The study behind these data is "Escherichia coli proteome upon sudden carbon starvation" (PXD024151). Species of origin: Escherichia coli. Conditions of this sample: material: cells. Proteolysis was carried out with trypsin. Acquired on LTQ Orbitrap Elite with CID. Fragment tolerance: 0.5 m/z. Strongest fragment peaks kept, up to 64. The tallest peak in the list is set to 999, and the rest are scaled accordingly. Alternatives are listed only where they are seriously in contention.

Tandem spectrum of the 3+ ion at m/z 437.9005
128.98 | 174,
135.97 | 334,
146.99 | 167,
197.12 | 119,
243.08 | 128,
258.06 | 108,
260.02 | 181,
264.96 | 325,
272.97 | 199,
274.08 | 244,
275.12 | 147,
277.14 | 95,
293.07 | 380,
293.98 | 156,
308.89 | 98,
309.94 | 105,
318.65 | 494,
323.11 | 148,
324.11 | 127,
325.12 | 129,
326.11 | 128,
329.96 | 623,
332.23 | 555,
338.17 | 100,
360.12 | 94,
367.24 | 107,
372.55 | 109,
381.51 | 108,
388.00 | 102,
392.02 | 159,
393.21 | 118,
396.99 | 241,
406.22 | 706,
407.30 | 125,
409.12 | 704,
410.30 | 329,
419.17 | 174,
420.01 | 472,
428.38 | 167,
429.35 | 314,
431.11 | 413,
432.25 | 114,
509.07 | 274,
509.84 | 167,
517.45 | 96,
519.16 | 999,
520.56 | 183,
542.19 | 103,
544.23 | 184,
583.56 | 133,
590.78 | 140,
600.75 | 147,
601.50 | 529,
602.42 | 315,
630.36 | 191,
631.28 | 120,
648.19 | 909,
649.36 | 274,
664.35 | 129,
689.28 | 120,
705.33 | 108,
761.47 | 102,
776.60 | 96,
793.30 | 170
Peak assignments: 146.99 y1, 406.22 y3, 519.16 y4, 648.19 y5, 761.47 y6, 590.78 y9(2+), 260.02 b2, 664.35 b5, 793.30 b6, 258.06 y2-17, 360.12 a3, 135.97 Y immonium, 407.30 y3 13C, 649.36 y5 13C
Proposed peptides:
1. MKQYLELMQK [99%]
Modified residues: none; Elemental formula: C58H98N14O16S2; Mass error: +5.3 ppm; Intensity explained: 29%; Backbone bonds with an ion: 7 of 9; From protein: Thymidylate synthase (thyA, P0A886); Position in protein: 1-10